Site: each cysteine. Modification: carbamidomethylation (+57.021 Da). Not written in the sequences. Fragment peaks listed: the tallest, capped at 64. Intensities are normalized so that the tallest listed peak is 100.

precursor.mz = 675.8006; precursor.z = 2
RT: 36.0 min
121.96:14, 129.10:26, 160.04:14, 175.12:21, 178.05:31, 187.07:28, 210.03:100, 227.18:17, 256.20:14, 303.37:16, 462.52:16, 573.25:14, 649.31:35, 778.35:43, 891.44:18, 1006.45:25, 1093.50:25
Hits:
1) ADASDLESVCQR | confident, 99%
Modified residues: only the fixed ones
Chemical formula: C52H87N17O23S
Precursor mass error: -1.1 ppm
Measured neutral mass: 1349.587 Da
Peaks accounted for: 175.12 -> y1 | 187.07 -> b2 | 573.25 -> b6 | 649.31 -> y5 | 778.35 -> y6 | 891.44 -> y7 | 1006.45 -> y8 | 1093.50 -> y9

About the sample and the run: The digesting enzyme was trypsin. The spectra come from Q Exactive, and fragmentation was by HCD.